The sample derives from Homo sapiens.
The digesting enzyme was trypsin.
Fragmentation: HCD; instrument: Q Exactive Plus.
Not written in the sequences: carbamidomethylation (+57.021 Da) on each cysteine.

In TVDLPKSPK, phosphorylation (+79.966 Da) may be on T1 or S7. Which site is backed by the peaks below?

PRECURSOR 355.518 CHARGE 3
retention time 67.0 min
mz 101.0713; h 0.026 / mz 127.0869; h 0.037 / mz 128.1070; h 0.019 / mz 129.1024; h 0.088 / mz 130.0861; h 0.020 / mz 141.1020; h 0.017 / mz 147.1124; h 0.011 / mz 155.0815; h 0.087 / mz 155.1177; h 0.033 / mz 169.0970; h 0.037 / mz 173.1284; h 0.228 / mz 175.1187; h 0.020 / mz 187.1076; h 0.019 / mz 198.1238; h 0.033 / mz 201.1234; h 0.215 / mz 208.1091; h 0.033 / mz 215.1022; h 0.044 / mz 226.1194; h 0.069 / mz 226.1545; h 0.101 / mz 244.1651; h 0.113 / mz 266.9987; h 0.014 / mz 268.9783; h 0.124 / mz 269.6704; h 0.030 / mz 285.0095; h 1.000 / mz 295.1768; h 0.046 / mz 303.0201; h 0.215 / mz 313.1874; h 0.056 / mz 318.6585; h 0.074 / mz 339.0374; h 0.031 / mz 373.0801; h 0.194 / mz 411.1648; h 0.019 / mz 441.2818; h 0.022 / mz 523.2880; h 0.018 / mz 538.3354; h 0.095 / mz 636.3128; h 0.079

The peptide is TVDLPKS(+79.97)PK, with the modification on S7. S7 accounts for b2 at 201.1234, y5++ at 318.6585 and y5 at 636.3128, which T1 cannot do.

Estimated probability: 0.99
Explained peaks:
y1-H2O 129.1024
y1-NH3 130.0861
y1 147.1124
a2 173.1284
b2 201.1234
y2-H2O 226.1545
y2 244.1651
y5-H3PO4++ 269.6704
y3-H3PO4 313.1874
y5++ 318.6585
y3 411.1648
y4-H3PO4 441.2818
y5-H3PO4 538.3354
y5 636.3128